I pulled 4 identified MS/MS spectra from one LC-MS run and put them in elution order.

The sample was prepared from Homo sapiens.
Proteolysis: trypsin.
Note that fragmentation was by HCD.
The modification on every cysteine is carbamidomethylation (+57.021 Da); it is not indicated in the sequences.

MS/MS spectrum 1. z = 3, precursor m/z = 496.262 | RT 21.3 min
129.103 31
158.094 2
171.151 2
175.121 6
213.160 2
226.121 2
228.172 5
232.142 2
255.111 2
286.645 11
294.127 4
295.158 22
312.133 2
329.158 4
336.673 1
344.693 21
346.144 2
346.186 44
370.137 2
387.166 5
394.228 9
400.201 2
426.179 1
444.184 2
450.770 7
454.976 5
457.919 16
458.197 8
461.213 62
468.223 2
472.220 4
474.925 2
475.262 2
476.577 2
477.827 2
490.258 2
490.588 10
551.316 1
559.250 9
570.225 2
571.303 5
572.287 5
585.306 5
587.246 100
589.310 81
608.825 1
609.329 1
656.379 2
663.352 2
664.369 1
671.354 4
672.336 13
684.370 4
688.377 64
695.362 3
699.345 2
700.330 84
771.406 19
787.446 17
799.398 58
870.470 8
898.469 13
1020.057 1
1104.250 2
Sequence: DRDAEIVVKDNGR
Match probability: 99%
Mods: none | Stretches of unproven order: R2-D3, A4-E5
Peak labels: {"175.121": "y1 +R", "232.142": "y2 +G", "346.186": "y3 +N", "461.213": "y4 +D", "589.310": "y5 +K", "295.158": "y5 2+", "688.377": "y6 +V", "344.693": "y6 2+", "787.446": "y7 +V", "394.228": "y7 2+", "450.770": "y8 2+ +I", "457.919": "y12 3+", "387.166": "b3 +DRD", "587.246": "b5 +AE", "294.127": "b5 2+", "700.330": "b6 +I", "799.398": "b7 +V", "400.201": "b7 2+", "898.469": "b8 +V", "571.303": "b10 2+ +KD", "158.094": "y1-NH3", "329.158": "y3-NH3", "444.184": "y4-NH3", "572.287": "y5-NH3", "286.645": "y5-NH3 2+", "671.354": "y6-NH3", "255.111": "b2-NH3", "370.137": "b3-NH3", "570.225": "b5-NH3", "559.250": "a5", "672.336": "a6", "771.406": "a7", "870.470": "a8", "490.258": "parent-H2O 3+", "490.588": "parent-NH3 3+", "213.160": "internal-IV", "228.172": "internal-VK", "472.220": "internal-RDAE"}

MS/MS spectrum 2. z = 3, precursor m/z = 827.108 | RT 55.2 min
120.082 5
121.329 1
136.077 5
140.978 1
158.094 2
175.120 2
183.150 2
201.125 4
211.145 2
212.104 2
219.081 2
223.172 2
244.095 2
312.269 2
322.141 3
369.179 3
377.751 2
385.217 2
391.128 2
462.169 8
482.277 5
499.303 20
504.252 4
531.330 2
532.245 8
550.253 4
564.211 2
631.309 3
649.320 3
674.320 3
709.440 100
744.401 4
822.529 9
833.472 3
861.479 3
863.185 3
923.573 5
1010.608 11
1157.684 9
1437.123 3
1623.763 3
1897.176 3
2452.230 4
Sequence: EVTGYVLVAM(+15.99)NEFSTLPLPNLR
Match probability: 90%
Mods: oxidation on M10 | Stretches of unproven order: E1-Y5, L7-V8, A9-E12, P17-L18, P19-L21
Peak labels: {"175.120": "y1 +R", "499.303": "y4 +PNL", "709.440": "y6 +PL", "822.529": "y7 +L", "923.573": "y8 +T", "1010.608": "y9 +S", "1157.684": "y10 +F", "550.253": "b5", "649.320": "b6 +V", "861.479": "b8 +LV", "158.094": "y1-NH3", "385.217": "y3-NH3", "482.277": "y4-NH3", "369.179": "b4-H2O", "532.245": "b5-H2O", "631.309": "b6-H2O", "744.401": "b7-H2O", "201.125": "a2", "183.150": "internal-LP-CO", "211.145": "internal-LP", "212.104": "internal-PN", "219.081": "internal-AM(+15.99)", "244.095": "internal-NE", "322.141": "internal-TGY", "391.128": "internal-M(+15.99)NE", "462.169": "internal-AM(+15.99)NE", "120.082": "immonium F", "136.077": "immonium Y"}

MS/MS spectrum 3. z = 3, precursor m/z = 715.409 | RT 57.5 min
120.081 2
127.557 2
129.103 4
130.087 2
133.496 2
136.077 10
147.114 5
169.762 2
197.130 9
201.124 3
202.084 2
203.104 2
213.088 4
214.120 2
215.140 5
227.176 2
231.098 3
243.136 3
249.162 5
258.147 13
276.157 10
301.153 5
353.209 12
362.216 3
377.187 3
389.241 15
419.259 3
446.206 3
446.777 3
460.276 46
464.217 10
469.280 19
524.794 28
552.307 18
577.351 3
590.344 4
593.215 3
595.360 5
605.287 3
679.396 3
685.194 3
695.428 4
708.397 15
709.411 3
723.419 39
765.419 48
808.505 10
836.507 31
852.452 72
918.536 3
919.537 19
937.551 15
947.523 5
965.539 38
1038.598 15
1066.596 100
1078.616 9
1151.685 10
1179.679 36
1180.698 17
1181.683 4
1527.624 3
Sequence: (-17.03)-QLRLTQLTEILSGGVYIEK
Match probability: 99%
Mods: cyclisation to pyroglutamate on the N-terminus | Stretches of unproven order: Q1-T5, G14-V15
Peak labels: {"147.114": "y1 +K", "276.157": "y2 +E", "389.241": "y3 +I", "552.307": "y4 +Y", "708.397": "y6 +GV", "765.419": "y7 +G", "852.452": "y8 +S", "965.539": "y9 +L", "1078.616": "y10 +I", "595.360": "b5", "723.419": "b6 +Q", "362.216": "b6 2+", "836.507": "b7 +L", "937.551": "b8 +T", "469.280": "b8 2+", "1066.596": "b9 +E", "1179.679": "b10 +I", "590.344": "b10 2+", "129.103": "y1-H2O", "130.087": "y1-NH3", "258.147": "y2-H2O", "947.523": "y9-H2O", "577.351": "b5-H2O", "353.209": "b6-H2O 2+", "919.537": "b8-H2O", "460.276": "b8-H2O 2+", "524.794": "b9-H2O 2+", "197.130": "a2", "695.428": "a6", "808.505": "a7", "1038.598": "a9", "1151.685": "a10", "709.411": "parent-H2O 3+", "201.124": "internal-LS", "202.084": "internal-SGG", "203.104": "internal-TE-CO", "213.088": "internal-TE-H2O", "214.120": "internal-GGV", "215.140": "internal-LT", "227.176": "internal-IL", "231.098": "internal-TE", "243.136": "internal-EI", "301.153": "internal-SGGV", "377.187": "internal-GGVY", "136.077": "immonium Y"}

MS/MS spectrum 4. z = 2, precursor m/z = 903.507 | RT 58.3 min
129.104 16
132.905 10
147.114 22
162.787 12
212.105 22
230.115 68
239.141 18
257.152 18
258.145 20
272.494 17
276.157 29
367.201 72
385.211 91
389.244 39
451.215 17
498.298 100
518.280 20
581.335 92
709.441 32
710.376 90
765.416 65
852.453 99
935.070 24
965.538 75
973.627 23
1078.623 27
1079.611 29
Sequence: (+42.01)-LTQLTEILSGGVYIEK
Match probability: 99%
Mods: acetylation on the N-terminus | Stretches of unproven order: L1-T2, T5-E6, G10-Y13
Peak labels: {"147.114": "y1 +K", "276.157": "y2 +E", "389.244": "y3 +I", "765.416": "y7", "852.453": "y8 +S", "965.538": "y9 +L", "1078.623": "y10 +I", "257.152": "b2 +(+42.01)-LT", "385.211": "b3 +Q", "498.298": "b4 +L", "129.104": "y1-H2O", "258.145": "y2-H2O", "239.141": "b2-H2O", "367.201": "b3-H2O", "581.335": "b5-H2O", "710.376": "b6-H2O", "212.105": "internal-TQ-H2O", "230.115": "internal-TQ"}